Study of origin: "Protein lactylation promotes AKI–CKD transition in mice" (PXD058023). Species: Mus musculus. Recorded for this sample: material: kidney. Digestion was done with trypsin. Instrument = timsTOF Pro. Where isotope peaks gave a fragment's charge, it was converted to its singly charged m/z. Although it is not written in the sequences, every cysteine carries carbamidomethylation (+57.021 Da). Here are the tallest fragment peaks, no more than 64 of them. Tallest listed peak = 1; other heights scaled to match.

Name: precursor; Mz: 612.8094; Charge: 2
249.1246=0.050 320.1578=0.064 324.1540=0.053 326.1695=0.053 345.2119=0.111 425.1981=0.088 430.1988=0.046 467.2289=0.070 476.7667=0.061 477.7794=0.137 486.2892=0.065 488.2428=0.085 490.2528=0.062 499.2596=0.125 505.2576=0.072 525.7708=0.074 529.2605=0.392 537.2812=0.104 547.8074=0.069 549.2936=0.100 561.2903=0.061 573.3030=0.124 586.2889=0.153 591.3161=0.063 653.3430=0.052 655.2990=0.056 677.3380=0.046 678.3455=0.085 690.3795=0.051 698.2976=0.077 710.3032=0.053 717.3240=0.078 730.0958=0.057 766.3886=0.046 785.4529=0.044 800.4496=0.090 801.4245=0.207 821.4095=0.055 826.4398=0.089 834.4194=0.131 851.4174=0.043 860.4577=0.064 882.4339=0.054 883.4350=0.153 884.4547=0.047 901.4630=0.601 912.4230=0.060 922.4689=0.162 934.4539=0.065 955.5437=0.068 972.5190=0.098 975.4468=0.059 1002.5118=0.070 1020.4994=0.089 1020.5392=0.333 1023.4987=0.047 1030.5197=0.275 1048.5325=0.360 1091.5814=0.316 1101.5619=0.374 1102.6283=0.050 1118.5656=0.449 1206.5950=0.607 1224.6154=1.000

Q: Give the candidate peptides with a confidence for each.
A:
  GKEDVGK(hib)TFAS (0.90)

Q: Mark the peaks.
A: 320.1578 int. TFA; 324.1540 y3; 425.1981 y4; 430.1988 b4; 529.2605 b5; 586.2889 b6; 678.3455 y6-H2O; 883.4350 b8-H2O; 901.4630 b8; 1020.5392 a9; 1030.5197 b9-H2O; 1048.5325 b9; 1101.5619 b10-H2O; 1224.6154 precursor

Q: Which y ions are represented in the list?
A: y3 and y4.

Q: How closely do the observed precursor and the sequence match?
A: Theoretical m/z = 612.8090, thus error = +0.7 ppm.

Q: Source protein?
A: Protein RER1 (Rer1, Q9CQU3), residues 186 to 196.

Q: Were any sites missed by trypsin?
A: 1 left uncut: after K2.